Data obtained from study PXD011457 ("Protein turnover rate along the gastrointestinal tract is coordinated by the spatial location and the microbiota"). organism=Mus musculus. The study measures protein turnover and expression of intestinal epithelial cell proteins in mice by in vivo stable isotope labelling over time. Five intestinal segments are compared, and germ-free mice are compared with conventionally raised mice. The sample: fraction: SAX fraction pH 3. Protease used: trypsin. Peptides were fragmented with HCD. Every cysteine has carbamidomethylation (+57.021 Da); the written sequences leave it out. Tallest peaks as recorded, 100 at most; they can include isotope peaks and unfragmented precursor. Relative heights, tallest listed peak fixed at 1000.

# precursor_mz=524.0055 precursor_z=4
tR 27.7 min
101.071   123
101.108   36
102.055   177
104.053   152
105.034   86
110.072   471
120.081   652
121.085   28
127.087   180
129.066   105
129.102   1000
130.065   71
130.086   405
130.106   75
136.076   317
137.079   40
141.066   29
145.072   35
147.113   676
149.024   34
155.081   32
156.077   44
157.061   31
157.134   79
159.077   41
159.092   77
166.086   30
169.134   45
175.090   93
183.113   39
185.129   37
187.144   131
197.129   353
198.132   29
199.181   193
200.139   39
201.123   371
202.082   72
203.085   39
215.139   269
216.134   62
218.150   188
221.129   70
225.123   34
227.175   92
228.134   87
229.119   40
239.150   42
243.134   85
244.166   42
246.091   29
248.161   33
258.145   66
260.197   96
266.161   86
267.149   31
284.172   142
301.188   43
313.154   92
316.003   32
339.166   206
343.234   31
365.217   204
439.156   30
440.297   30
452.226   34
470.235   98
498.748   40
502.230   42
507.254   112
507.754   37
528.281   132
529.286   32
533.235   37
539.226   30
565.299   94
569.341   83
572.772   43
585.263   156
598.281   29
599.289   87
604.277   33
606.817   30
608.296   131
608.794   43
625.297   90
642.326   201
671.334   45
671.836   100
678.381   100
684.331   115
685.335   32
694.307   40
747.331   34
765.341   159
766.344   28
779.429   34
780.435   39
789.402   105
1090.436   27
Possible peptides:
1. DKFTDSAIAMNSKVN[Deamidated]GEHK (99%)
Molecular formula: C88H141N25O32S; Precursor error: +1.6 ppm; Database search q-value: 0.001; Protein: Ataxin-2-like protein (Atxn2l, Q7TQH0); Location: 204-222; Protein's organism: Mus musculus; Observed mass: 2091.993 Da
What each peak is:
mz,ion
129.102,y1-H2O
147.113,y1
120.081,immonium F
110.072,immonium H
130.086,y1-NH3
102.055,immonium E
765.341,b7
585.263,y5
104.053,immonium M
284.172,y2
608.296,y11(2+)
684.331,y6
507.254,y9(2+)
470.235,y4
599.289,y11-H2O(2+)
266.161,y2-H2O
130.106,y1-H2O 13C
216.134,a2
608.794,y11(2+) 13C
572.772,y10(2+)
694.307,b6
507.754,y9(2+) 13C
101.108,immonium K
747.331,b7-H2O
452.226,y4-H2O
685.335,y6 13C
267.149,y2-NH3
439.156,internal N[Deamidated]GEH
121.085,immonium F 13C
766.344,b7 13C